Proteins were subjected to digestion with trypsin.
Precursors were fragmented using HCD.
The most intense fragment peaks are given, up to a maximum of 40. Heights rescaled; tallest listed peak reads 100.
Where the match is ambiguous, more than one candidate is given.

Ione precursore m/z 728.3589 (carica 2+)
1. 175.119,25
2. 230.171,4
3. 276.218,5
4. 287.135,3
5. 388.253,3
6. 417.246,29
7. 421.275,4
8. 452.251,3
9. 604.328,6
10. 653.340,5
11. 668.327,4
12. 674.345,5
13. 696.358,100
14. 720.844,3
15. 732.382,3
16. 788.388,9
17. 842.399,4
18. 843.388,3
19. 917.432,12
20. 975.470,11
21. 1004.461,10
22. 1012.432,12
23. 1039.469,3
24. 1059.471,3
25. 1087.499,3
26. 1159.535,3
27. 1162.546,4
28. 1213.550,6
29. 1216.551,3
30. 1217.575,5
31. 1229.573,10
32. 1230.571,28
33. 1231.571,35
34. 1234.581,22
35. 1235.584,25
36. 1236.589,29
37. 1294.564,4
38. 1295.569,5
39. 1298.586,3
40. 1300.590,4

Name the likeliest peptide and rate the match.
[+304.2071]-M[+15.9949]SEQQDLER [near certain, 99%]

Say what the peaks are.
175.119 y1 | 287.135 y2-17 | 417.246 y3 | 452.251 b1 | 604.328 b3-64 | 668.327 b3 | 696.358 precursor-64^2+ | 732.382 b4-64 | 788.388 y6 | 917.432 y7 | 975.470 b6-64 | 1004.461 y8 | 1039.469 b6

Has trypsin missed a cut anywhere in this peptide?
None.

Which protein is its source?
Proteasome adapter and scaffold protein ECM29 (ECPAS, Q5VYK3), residues 771 to 779.